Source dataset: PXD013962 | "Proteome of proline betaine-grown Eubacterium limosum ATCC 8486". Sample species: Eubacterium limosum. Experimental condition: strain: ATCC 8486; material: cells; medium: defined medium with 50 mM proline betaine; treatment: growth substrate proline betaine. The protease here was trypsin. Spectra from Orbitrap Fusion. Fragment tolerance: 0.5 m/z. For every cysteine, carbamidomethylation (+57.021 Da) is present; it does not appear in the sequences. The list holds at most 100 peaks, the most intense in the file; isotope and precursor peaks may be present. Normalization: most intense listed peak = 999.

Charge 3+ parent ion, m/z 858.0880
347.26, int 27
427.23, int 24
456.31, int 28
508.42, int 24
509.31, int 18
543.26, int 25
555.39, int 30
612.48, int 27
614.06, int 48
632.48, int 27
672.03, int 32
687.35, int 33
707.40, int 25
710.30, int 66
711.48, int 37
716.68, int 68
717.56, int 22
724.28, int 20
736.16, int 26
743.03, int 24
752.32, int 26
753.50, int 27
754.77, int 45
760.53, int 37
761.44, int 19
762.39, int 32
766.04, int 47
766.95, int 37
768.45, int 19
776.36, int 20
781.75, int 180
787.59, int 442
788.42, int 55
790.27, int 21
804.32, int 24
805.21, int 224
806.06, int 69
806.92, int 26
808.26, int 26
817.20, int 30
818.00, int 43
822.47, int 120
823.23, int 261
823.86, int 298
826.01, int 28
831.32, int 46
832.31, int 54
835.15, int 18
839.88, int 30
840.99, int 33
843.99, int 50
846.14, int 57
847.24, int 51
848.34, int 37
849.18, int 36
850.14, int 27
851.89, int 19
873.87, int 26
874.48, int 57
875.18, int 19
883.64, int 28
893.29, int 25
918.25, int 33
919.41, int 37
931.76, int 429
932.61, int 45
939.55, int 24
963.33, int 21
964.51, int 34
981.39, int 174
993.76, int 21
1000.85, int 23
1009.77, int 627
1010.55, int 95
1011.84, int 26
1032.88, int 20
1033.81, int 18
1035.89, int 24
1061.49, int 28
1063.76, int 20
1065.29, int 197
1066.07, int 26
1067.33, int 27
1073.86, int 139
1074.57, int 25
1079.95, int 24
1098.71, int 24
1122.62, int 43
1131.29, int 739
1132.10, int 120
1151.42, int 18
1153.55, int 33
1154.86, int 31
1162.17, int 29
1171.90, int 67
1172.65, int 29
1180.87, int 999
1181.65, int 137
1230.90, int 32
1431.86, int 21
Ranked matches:
- IVVDQGVDNYQDEAGNWIQRPR: 0.90
Modifications: none
Calculated monoisotopic mass: 2571.2466 Da
Error: -1.7 ppm
Bonds covered: 6 of 21
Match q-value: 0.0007
Protein match: Penicillin-binding protein (B2M23_17335, A0AAC9QWY6)
Species: Eubacterium limosum
Neutral mass: 2571.242 Da
Assigned peaks: 427.23 b4, 555.39 b5, 612.48 b6, 781.75 y20-H2O^3+ or y20-NH3^3+, 787.59 y20^3+, 931.76 y15^2+, 981.39 y16^2+, 1009.77 y17^2+, 1073.86 y18^2+, 1131.29 y19^2+, 1180.87 y20^2+